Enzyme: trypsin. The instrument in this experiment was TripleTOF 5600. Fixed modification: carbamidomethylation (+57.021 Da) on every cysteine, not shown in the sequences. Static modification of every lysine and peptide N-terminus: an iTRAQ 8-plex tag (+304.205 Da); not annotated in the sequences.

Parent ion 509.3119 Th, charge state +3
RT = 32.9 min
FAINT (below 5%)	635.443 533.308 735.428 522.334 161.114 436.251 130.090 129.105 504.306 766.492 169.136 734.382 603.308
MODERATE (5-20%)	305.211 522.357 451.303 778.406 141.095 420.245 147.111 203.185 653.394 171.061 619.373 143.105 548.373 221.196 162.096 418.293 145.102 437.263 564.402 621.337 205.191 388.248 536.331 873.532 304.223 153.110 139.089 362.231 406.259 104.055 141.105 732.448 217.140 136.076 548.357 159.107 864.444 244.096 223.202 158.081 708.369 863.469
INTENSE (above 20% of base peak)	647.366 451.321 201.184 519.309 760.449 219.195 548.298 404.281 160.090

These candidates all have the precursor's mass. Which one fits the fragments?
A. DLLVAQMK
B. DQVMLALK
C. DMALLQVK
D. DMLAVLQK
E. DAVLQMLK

Which one? B, DQVMLALK.

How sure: 98%
Fragment assignments:
- b3, 647.366
- y1, 451.321
- b2, 548.298
- tag ion, 305.211
- b4, 778.406
- a3, 619.373
- y2, 564.402
- imm. M, 104.055
- y3, 635.443